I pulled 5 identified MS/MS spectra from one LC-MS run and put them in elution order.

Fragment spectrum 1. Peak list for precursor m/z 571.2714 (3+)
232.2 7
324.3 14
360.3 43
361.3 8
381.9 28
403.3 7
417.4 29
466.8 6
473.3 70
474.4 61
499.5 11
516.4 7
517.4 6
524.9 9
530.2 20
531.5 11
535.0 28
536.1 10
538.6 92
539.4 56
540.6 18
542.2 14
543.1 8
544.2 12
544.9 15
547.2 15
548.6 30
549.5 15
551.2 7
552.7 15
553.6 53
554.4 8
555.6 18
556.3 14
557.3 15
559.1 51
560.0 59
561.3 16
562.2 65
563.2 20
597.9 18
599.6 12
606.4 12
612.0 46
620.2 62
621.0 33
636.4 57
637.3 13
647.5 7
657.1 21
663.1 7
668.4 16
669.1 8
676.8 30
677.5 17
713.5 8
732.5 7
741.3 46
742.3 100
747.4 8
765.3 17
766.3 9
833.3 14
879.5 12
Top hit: HQHIMDANEYIQGR
Assignment confidence: 99%
Peaks accounted for: {"y2": 232.2, "b5^2+": 324.3, "y3": 360.3, "y3 isotope": 361.3, "b6^2+": 381.9, "b3": 403.3, "b7^2+": 417.4, "y8-H2O^2+": 466.8, "y4": 473.3, "b4": 516.4, "b9^2+": 538.6, "b10^2+": 620.2, "y5": 636.4, "y5 isotope": 637.3, "b5": 647.5, "b11^2+": 676.8, "b12^2+": 741.3, "y6-H2O": 747.4, "y6": 765.3, "y6 isotope": 766.3, "b7": 833.3, "y7": 879.5}

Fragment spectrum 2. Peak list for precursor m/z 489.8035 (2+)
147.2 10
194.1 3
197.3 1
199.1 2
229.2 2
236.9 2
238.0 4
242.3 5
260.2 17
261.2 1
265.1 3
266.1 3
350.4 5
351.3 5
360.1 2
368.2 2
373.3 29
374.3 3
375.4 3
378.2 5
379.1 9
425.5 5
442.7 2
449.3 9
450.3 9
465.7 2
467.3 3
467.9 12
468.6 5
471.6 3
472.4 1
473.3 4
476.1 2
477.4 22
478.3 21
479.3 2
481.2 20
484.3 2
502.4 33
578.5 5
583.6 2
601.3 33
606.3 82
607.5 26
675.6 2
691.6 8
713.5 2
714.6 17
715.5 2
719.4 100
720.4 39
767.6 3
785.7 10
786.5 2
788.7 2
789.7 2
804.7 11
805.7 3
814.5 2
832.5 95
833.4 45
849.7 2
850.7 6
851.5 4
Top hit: VSYQKLLK
Assignment confidence: 90%
Peaks accounted for: {"y1": 147.2, "y2": 260.2, "y3": 373.3, "y3 isotope": 374.3, "precursor-H2O^2+": 481.2, "b5": 606.3, "b5 isotope": 607.5, "b6": 719.4, "b6 isotope": 720.4, "b7-H2O": 814.5, "b7": 832.5, "b7 isotope": 833.4}

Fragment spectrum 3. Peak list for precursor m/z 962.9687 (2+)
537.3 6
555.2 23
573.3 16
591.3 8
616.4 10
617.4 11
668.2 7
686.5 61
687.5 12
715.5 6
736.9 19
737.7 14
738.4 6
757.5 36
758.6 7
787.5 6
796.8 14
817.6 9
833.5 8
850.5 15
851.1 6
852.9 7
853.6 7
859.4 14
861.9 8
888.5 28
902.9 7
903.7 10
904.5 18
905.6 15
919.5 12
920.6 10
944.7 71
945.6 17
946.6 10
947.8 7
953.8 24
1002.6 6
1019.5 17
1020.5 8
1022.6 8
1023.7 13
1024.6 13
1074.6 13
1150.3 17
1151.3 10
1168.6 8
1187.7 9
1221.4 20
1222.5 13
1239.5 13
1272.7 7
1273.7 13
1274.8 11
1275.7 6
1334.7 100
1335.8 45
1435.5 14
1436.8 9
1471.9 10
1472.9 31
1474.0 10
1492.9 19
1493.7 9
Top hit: TTMVGTPYWMAPEVVSR
Assignment confidence: 99%
Peaks accounted for: {"b6-H2O": 573.3, "b6": 591.3, "y11^2+": 668.2, "y6": 686.5, "y6 isotope": 687.5, "y7": 757.5, "y7 isotope": 758.6, "y14-H2O^2+": 787.5, "b8-H2O": 833.5, "y15-H2O^2+": 852.9, "y15^2+": 861.9, "y8": 888.5, "precursor-H2O^2+": 953.8, "b9-H2O": 1019.5, "b9-H2O isotope": 1020.5, "y9": 1074.6, "b10": 1168.6, "b11": 1239.5, "y11": 1334.7, "y11 isotope": 1335.8, "y12": 1435.5, "y13": 1492.9}

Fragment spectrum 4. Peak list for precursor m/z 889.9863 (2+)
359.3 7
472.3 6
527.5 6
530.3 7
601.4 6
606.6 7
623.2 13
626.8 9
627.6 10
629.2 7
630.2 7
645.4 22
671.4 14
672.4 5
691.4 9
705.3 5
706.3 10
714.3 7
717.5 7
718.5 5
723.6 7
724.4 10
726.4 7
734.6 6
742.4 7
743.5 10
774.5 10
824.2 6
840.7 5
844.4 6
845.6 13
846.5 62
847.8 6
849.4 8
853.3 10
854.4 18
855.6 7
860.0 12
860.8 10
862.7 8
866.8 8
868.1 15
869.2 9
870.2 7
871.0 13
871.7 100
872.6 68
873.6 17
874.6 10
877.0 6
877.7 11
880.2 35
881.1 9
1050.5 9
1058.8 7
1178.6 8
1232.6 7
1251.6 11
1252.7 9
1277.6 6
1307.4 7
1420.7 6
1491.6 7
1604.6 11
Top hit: SSEVVVQSYNTILALR
Assignment confidence: 90%
Peaks accounted for: {"y3": 359.3, "y4": 472.3, "b6": 601.4, "y15^2+": 846.5, "y9": 1050.5, "y10": 1178.6, "y11": 1277.6, "b13": 1420.7, "b14": 1491.6, "b15 or y14": 1604.6}

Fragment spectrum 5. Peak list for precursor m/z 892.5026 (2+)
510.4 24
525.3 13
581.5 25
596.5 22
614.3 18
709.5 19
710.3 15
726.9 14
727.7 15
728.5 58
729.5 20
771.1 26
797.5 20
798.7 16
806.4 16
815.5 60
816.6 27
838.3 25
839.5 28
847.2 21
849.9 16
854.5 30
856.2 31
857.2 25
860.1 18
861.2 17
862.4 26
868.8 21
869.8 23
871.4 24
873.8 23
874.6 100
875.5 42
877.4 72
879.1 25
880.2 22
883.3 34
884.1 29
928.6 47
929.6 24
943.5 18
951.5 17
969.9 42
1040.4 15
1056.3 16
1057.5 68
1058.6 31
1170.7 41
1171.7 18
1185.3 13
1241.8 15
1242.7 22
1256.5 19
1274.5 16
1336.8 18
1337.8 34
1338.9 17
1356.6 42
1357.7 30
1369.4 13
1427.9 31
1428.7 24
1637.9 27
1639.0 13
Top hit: ATAIADALELSFALIHK
Assignment confidence: 99%
Peaks accounted for: {"y4": 510.4, "b6-H2O": 525.3, "y5": 581.5, "b7-H2O": 596.5, "b7": 614.3, "b8-H2O": 709.5, "y6": 728.5, "y6 isotope": 729.5, "y14^2+": 771.1, "y7-H2O or y15-H2O^2+": 797.5, "y7": 815.5, "y7 isotope": 816.6, "precursor-H2O^2+": 883.3, "y8": 928.6, "y8 isotope": 929.6, "b10-H2O": 951.5, "y9": 1057.5, "y9 isotope": 1058.6, "y10": 1170.7, "y10 isotope": 1171.7, "y11": 1241.8, "b13-H2O": 1256.5, "b13": 1274.5, "y12": 1356.6, "y12 isotope": 1357.7, "y13": 1427.9, "y13 isotope": 1428.7, "b16": 1637.9, "b16 isotope": 1639.0}

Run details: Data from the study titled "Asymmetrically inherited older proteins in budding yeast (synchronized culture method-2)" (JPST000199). Species sampled: Saccharomyces cerevisiae. The study seeks yeast proteins whose older copies are preferentially retained by mother cells at division, which may contribute to replicative aging. Virgin G1 cells were grown through one synchronized cycle while newly synthesized proteins were labelled with stable-isotope amino acids; mother and daughter cells were then separated and their proteomes analysed in three datasets, each fractionated. The proteins underwent trypsin digestion. Mass spectrometer: LTQ Orbitrap. Fragments were measured at unit resolution, so match them within 0.5 m/z.